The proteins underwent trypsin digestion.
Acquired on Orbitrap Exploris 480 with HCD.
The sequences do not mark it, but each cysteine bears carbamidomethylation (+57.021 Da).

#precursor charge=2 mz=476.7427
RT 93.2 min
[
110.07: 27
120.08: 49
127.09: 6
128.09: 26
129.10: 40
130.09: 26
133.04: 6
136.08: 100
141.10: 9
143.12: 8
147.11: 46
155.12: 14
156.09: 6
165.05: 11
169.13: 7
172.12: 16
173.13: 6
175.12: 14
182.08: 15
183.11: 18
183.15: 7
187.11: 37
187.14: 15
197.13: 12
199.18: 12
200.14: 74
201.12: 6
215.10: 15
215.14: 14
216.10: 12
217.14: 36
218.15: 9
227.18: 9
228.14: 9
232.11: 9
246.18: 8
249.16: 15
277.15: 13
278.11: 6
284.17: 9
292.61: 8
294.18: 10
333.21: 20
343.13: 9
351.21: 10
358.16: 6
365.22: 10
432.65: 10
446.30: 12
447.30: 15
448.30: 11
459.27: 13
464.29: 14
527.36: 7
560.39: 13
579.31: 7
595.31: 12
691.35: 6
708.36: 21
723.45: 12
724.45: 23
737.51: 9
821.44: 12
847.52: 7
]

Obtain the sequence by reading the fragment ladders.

The precursor sits at m/z 476.7427 with charge 2+, so the neutral mass is 951.471 Da.

Take water plus a proton (19.018) as the start and read the y series from the C-terminus:
y1 147.11: +128.09 = K
y2 294.18: +147.07 = F
y3 351.21: +57.03 = G
y4 464.29: +113.08 = L/I
y5 579.31: +115.02 = D
y6 708.36: +129.05 = E
y7 821.44: +113.08 = L/I
Last y -> MH+ (whole peptide): 131.04 = M

The peptide MLEDLGFK is the match, with a theoretical mass of 951.474 Da. Caveat: nothing in these steps tells L from I.

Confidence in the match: firm
Fragment assignments: 147.11 (y1), 294.18 (y2), 351.21 (y3), 464.29 (y4), 579.31 (y5), 708.36 (y6), 821.44 (y7), 129.10 (y1-H2O), 130.09 (y1-NH3), 277.15 (y2-NH3), 217.14 (a2), 120.08 (imm F)